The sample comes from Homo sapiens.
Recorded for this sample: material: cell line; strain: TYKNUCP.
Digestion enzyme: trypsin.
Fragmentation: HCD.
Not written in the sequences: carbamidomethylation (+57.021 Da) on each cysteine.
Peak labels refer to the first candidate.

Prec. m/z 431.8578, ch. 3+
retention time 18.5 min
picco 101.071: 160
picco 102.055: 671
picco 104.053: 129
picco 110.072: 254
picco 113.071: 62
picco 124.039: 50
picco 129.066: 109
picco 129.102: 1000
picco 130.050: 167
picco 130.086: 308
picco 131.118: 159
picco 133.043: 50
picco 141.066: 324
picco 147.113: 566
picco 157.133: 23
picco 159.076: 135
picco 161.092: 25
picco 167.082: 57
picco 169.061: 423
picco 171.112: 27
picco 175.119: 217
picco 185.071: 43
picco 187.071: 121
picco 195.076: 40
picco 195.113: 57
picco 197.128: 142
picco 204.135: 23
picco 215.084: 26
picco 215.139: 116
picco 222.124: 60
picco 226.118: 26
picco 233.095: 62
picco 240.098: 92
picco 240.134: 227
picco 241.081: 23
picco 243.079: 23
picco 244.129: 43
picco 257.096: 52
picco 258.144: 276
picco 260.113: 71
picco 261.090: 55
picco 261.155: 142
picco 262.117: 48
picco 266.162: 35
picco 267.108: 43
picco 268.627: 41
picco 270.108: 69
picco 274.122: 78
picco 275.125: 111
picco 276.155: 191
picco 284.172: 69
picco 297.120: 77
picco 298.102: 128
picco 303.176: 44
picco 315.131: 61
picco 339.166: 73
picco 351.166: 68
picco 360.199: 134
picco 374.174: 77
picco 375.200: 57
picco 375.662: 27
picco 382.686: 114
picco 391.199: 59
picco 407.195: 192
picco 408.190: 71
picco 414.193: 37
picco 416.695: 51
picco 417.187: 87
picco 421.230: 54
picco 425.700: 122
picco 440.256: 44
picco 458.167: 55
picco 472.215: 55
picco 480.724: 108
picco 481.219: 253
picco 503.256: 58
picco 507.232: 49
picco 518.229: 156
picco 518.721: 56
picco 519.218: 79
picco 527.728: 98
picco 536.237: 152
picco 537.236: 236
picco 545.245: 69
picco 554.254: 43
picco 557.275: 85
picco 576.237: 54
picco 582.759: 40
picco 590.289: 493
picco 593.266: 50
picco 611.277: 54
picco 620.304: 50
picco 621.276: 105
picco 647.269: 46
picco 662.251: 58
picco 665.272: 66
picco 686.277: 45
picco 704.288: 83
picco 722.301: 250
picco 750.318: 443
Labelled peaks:
* 101.071 = immonium Q
* 102.055 = a(1)
* 104.053 = immonium M
* 129.102 = y(1)-H2O
* 130.086 = y(1)-NH3
* 147.113 = y(1)
* 159.076 = a(2)
* 169.061 = b(2)-H2O
* 187.071 = b(2)
* 258.144 = y(2)-H2O
* 276.155 = y(2)
* 297.120 = int GEQ-H2O
* 298.102 = b(3)-H2O
* 315.131 = int GEQ
* 407.195 = y(3)
* 416.695 = y(7)-H2O^2
* 417.187 = y(7)-NH3^2
* 425.700 = y(7)^2
* 480.724 = y(8)-H2O^2
* 481.219 = y(8)-NH3^2
* 518.229 = y(4)-H2O
* 536.237 = y(4)
* 545.245 = y(9)-H2O^2
* 554.254 = y(9)^2
* 582.759 = y(10)^2
* 611.277 = b(6)-H2O
* 647.269 = y(5)-H2O
* 704.288 = y(6)-H2O
* 722.301 = y(6)
Peptide matches:
1. EGEQKGEEMEK, 99%
Molecular formula: C51H84N14O23S
Calculated monoisotopic mass: 1292.5554 Da
Mass error: -3.0 ppm
Protein's organism: Homo sapiens
Stretches of unproven order: E3-Q4, G6-E7